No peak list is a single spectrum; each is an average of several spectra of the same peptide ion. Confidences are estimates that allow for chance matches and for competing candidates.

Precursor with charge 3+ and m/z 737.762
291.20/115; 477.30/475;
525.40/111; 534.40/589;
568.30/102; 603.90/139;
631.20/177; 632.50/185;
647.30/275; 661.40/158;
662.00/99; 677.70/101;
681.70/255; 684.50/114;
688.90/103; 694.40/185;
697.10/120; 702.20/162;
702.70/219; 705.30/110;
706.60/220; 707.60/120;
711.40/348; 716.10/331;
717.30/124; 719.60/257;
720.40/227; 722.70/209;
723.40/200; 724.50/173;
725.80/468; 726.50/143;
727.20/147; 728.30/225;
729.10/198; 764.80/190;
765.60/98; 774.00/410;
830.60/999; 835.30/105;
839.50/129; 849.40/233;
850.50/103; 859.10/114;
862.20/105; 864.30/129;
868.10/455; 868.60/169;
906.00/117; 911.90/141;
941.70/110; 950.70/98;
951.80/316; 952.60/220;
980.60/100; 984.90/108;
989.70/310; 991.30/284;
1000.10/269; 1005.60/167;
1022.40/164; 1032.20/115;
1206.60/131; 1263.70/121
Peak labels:
ion	m/z
y3 +GSK	291.20
y5 +SV	477.30
y6 +G	534.40
y7 +I	647.30
y9 +TT	849.40
y11 +GV	1005.60
y14(2+) +ALA	631.20
y16(2+) +GL	716.10
y23(2+)	950.70
y24(2+) +V	1000.10
b6	525.40
b14(2+)	568.30
b15 +A	1206.60
b15(2+)	603.90
b16 +G	1263.70
b16(2+)	632.50
b20(2+)	839.50
b21(2+) +G	868.10
b22(2+) +S	911.90
b24(2+) +VG	989.70
b19-18(2+)	774.00
b20-18(2+)	830.60
y9 isotope	850.50
What it could be:
#1 LVVGGVGAAGGLALAGVTTIGSVGSK	0.99
Modified residues: none
Monoisotopic mass: 2210.2634 Da
Matched intensity: 46%
Species: Schizosaccharomyces pombe
Residues the ladder does not order: L1-V2, G4-V6, G7-G10, G11-L12, A13-L14, S25-K26

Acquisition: Sample: Schizosaccharomyces pombe. Fragmentation | CID. Fragment masses are of low resolution, good to about 0.5 m/z.